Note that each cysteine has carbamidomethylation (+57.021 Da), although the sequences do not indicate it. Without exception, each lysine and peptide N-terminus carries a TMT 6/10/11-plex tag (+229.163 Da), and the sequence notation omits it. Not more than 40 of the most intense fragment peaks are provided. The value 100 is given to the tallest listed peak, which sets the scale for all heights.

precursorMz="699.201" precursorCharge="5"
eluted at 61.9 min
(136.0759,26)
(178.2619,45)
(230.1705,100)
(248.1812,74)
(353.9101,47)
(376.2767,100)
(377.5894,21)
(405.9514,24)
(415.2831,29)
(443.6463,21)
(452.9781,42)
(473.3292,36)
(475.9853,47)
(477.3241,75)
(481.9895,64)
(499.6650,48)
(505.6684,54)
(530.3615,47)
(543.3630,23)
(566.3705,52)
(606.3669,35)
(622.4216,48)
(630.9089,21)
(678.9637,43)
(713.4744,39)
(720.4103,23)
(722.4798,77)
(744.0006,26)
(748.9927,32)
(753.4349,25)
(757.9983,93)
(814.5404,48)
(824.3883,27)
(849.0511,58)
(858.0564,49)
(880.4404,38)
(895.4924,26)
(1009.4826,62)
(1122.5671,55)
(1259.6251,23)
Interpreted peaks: {"376.2767": "y1", "477.3241": "y2", "606.3669": "y3", "720.4103": "y4", "880.4404": "y5", "1009.4826": "y6", "1122.5671": "y7", "1259.6251": "y8", "530.3615": "b3^2", "353.9101": "b3^3", "377.5894": "b4^3", "622.4216": "b5^2", "415.2831": "b5^3", "678.9637": "b6^2", "452.9781": "b6^3", "722.4798": "b7^2", "481.9895": "b7^3", "757.9983": "b8^2", "505.6684": "b8^3", "814.5404": "b9^2", "543.3630": "b9^3", "858.0564": "b10^2", "824.3883": "y11-NH3^2", "713.4744": "b7-H2O^2", "748.9927": "b8-H2O^2", "849.0511": "b10-H2O^2", "136.0759": "immonium Y", "230.1705": "tag ion"}
Best match: KKDALLSALSIQNYHLECNETK [very strong, 99%]
Modified residues: only the fixed ones
Formula: C143[13C]16H263N35[15N]4O45S
Monoisotopic mass: 3490.9629 Da
Residues whose order the peaks leave open: K1-D3, I11-Y14

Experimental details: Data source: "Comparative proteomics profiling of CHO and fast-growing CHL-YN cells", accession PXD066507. Organism(s): Cricetulus griseus. Sample details: tmt channels: CHO-K1-IgG cells, CHL-YN-IgG cells, lung tissue (triplicates); fraction: 24. Protease: trypsin. The mass spectrometer used was Orbitrap Fusion Lumos, with HCD as the fragmentation method.